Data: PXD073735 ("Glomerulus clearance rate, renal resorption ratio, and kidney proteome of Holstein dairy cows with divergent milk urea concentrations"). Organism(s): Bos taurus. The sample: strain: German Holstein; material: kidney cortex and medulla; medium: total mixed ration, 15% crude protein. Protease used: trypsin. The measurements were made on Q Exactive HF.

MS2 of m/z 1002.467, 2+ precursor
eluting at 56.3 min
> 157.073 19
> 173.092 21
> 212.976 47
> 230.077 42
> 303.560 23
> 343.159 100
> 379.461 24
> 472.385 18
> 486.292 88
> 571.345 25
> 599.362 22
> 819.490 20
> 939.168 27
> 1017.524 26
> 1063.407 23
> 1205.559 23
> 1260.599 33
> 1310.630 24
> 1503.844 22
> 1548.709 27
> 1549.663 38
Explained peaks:
b2: 230.077
b3: 343.159
y4: 486.292
y8: 1017.524
y10: 1260.599
y13: 1548.709
Sequence: NDIIGGC(pam)ENPC(pam)M(ox)IPIEK
Estimated confidence: 0.90
Modified residues: propionamide on C7, propionamide on C11 and oxidation on M12; Molecular formula: C83H138N22O29S3; Intensity explained: 46%; Bond coverage: 6 of 16; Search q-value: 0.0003; Order taken from the database: N1-D2, G5-C7, E8-N9, P10-I13, P14-K17